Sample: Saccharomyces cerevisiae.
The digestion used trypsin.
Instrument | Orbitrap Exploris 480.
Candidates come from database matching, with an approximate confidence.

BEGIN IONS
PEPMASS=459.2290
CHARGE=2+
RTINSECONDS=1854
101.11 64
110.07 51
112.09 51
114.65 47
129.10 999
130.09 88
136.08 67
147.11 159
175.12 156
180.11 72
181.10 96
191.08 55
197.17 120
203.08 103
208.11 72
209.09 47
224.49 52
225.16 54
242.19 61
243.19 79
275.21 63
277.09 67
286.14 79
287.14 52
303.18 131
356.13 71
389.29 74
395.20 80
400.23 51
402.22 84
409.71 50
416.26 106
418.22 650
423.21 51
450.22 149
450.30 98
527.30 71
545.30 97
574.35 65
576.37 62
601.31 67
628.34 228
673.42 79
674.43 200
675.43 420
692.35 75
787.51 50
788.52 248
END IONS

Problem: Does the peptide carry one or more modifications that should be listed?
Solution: Yes. To be listed: oxidation on M3.

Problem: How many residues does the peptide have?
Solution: Length: 7 residues.

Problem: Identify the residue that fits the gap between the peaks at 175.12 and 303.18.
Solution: Gap 128.06: glutamine (Q), residue mass 128.06.

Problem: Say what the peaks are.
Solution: y1+ (175.12), y2+ (303.18), y3+ (416.26), y4+ (545.30), y6++ (395.20), y4-H2O+ (527.30), y5-CH4SO+ (628.34), b2-H2O+ (208.11), b2-NH3+ (209.09), b3-NH3+ (356.13), parent-H2O++ (450.22), immonium R-NH3 (112.09)

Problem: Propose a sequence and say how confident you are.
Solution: QPM[Oxidation]ELQR [confident]

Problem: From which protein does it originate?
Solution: MIOREX complex component 3 (MRX3, P38172), residues 60 to 66.

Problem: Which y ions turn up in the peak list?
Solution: y1, y2, y3, y4 and y6.

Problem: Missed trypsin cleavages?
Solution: The peptide contains none.

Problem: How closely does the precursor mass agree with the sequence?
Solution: Expected m/z 459.2291; deviation -0.2 ppm.